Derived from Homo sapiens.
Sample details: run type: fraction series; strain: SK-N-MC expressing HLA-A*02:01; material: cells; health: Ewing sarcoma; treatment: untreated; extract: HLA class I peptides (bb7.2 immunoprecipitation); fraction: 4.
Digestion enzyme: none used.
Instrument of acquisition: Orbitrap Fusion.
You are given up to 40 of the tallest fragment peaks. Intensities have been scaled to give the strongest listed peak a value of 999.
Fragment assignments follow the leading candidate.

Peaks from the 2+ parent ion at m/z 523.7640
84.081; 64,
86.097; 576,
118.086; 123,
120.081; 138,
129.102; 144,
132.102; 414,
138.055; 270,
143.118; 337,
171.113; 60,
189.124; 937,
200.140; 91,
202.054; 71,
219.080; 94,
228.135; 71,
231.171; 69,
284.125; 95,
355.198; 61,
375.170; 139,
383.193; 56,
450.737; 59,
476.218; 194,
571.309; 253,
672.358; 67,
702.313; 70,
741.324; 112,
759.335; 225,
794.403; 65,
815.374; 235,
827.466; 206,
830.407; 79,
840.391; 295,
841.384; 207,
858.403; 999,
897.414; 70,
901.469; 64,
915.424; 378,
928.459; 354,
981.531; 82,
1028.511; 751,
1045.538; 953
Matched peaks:
Imm-L/I	86.097
y1	132.102
y2-H2O	171.113
y2	189.124
a2	200.140
b2	228.135
PEG internal	284.125
b3	375.170
PEGV internal	383.193
b4	476.218
y6	571.309
y7	672.358
b6	702.313
b7-H2O	741.324
b7	759.335
b8-CH4SO	794.403
a8	830.407
b8-H2O	840.391
b8-NH3	841.384
b8	858.403
b9-H2O	897.414
b9	915.424
Assignment: NLM(ox)TPEGVGL [99%]
Theoretical neutral mass: 1045.5114 Da | Bonds covered: 7 of 9 | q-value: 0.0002 | Organism: Homo sapiens | Stretches of unproven order: N1-L2, P5-E6